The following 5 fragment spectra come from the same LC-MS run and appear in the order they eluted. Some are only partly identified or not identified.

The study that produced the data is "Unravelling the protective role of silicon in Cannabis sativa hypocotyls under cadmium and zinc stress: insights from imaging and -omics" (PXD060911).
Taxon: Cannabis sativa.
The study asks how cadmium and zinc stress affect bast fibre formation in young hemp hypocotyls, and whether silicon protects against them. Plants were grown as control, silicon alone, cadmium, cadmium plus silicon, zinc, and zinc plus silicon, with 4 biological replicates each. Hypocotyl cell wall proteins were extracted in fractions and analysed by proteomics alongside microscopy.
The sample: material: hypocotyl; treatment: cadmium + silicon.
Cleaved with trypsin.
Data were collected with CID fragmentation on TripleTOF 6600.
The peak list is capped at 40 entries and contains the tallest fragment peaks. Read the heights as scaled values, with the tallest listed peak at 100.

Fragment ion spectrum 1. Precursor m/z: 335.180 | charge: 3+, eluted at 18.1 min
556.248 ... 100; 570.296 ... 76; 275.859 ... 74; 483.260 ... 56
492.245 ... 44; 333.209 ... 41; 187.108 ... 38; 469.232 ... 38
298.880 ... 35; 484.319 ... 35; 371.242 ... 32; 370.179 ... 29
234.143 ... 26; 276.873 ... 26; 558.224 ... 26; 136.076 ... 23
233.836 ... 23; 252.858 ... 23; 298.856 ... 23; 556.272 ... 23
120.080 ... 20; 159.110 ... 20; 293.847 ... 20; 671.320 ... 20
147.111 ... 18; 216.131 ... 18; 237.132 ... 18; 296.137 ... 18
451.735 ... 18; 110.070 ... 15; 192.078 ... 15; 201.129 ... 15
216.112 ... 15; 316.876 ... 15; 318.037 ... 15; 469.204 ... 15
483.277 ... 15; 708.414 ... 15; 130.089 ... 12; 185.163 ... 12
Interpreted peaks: 147.111 y1, 234.143 y2, 333.209 y3, 451.735 y8²⁺, 296.137 b3, 558.224 b5, 671.320 b6, 216.131 y2-H2O, 110.070 Imm-H, 120.080 Imm-F
Peptide call: TGHFDIVSK
Confidence in the match: 85%

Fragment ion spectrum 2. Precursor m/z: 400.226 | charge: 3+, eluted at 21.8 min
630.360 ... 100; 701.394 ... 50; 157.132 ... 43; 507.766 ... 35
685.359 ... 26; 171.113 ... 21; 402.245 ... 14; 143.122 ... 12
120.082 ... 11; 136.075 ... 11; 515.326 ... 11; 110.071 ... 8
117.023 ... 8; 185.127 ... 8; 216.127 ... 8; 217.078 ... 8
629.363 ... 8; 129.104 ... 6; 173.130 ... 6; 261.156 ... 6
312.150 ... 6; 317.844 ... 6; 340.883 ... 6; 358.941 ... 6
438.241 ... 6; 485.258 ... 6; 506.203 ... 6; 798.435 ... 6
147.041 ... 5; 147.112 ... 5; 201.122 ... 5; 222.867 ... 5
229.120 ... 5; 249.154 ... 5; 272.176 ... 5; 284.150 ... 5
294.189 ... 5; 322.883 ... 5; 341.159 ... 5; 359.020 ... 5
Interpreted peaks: 147.112 y1, 261.156 y2, 685.359 y6, 798.435 y7, 507.766 y9²⁺, 185.127 b2, 157.132 a2, 110.071 Imm-H
Peptide call: ALDTLSLSHNK
Confidence in the match: 40%

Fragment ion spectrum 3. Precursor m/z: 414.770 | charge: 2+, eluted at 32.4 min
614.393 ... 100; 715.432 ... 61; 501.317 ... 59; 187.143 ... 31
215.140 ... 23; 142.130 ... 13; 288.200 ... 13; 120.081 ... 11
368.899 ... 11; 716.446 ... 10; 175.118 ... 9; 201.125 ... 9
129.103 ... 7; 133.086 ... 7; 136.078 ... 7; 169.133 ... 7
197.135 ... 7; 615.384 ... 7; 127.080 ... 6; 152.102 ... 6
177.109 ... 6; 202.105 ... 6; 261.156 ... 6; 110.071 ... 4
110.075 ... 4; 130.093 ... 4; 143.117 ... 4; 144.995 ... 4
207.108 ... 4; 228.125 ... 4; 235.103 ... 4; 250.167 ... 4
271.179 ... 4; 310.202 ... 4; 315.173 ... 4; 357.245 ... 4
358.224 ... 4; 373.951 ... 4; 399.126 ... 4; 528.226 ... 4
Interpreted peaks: 175.118 y1, 288.200 y2, 501.317 y4, 614.393 y5, 715.432 y6, 358.224 y6²⁺, 215.140 b2, 271.179 y2-NH3, 187.143 a2
Peptide call: LTLNVIR
Confidence in the match: 75%

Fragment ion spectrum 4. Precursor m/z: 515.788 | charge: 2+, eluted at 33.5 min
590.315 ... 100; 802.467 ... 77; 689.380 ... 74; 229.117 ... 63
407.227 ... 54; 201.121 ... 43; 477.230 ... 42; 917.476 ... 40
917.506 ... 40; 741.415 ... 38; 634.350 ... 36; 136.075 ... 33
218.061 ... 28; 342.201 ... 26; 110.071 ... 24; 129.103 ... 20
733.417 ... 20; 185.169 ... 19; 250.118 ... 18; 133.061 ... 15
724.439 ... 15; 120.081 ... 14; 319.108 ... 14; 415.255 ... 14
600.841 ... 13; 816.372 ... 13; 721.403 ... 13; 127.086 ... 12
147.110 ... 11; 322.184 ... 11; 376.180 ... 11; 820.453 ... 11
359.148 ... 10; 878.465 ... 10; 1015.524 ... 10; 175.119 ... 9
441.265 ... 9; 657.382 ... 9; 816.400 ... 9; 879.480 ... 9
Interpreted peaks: 147.110 y1, 376.180 y3, 477.230 y4, 590.315 y5, 689.380 y6, 802.467 y7, 917.506 y8, 229.117 b2, 342.201 b3, 441.265 b4, 129.103 y1-H2O, 201.121 a2
Peptide call: IDLVLTNDK
Confidence in the match: 90%

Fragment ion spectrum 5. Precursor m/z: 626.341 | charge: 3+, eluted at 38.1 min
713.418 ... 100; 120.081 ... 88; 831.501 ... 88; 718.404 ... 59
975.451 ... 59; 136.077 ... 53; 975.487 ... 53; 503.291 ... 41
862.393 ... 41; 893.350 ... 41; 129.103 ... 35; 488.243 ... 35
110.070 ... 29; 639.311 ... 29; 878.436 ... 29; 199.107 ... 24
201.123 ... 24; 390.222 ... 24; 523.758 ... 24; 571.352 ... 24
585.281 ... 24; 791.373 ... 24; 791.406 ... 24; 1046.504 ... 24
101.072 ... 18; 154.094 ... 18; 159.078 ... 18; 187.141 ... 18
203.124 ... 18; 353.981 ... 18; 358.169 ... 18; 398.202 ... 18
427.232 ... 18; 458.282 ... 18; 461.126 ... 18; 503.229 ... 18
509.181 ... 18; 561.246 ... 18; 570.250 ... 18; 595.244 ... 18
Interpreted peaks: 878.436 y8, 975.487 y9, 488.243 y9²⁺, 1046.504 y10, 523.758 y10²⁺, 571.352 b5, 718.404 b6, 831.501 b7, 120.081 Imm-F
Peptide call: KTEVIFIAPSGEEISTR
Confidence in the match: 85%